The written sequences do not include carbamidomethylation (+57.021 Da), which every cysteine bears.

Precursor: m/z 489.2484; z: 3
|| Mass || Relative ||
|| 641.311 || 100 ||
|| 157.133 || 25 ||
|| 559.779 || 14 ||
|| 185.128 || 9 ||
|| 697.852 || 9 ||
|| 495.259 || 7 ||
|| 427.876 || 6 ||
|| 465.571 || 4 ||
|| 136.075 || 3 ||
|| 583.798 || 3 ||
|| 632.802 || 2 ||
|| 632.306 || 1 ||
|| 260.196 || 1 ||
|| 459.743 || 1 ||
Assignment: ALYEAGERRKGTD (probable)
Mods: none
Molecular formula: C61H100N20O22
Calculated mass: 1464.7321 Da
Mass error: -6.0 ppm
Intensity explained: 98%
Backbone bonds with an ion: 5 of 12
Protein's organism: Homo sapiens
Observed mass: 1464.723 Da
Order not shown by the fragments: G6-D13
Ion assignments:
Imm-Y: 136.08
a2: 157.13
b2: 185.13
y11^3: 427.88
y8^2: 459.74
y12^3: 465.57
y9^2: 495.26
y10^2: 559.78
y11-H2O^2: 632.31
y11-NH3^2: 632.80
y11^2: 641.31
y12^2: 697.85

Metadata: Sample species: Homo sapiens. Fragmentation used: HCD.